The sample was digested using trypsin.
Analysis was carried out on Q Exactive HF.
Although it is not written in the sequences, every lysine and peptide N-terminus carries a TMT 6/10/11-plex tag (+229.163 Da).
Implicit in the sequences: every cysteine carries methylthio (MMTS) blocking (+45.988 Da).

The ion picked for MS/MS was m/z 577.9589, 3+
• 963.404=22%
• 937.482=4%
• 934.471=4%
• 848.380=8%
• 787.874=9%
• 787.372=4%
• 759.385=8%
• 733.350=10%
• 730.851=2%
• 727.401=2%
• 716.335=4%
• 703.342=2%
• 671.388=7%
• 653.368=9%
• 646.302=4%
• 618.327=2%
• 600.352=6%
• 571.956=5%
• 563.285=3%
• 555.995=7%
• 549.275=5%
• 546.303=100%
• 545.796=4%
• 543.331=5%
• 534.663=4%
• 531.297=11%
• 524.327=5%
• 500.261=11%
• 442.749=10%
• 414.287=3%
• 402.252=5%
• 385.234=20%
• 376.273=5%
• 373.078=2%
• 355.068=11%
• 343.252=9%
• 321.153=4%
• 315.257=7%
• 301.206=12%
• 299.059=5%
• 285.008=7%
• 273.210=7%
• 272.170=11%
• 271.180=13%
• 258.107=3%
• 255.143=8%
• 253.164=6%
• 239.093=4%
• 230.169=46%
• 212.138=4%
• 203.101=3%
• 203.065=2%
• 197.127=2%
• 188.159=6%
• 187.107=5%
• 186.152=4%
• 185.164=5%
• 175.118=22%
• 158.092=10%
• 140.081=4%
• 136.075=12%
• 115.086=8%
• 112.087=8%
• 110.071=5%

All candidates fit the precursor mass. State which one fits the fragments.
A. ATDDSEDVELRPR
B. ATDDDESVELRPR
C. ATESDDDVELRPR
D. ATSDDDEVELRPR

(C)
b and y ions with a match: 11 for A, 9 for B, 15 for C and 9 for D.

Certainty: high
Matched peaks:
230.169 tag ion
175.118 y(1)
963.404 b(7)
385.234 y(6)++
271.180 y(4)++
301.206 b(1)
272.170 y(2)
531.297 b(3)
500.261 y(8)++
733.350 b(5)
442.749 y(7)++
158.092 y(1)-NH3
653.368 y(5)-NH3
848.380 b(6)
255.143 y(2)-NH3
112.087 imm(R-NH3)
273.210 a(1)
524.327 y(4)-NH3
402.252 b(2)
571.956 prec-H2O+++
716.335 y(12)++
730.851 b(11)++
618.327 b(4)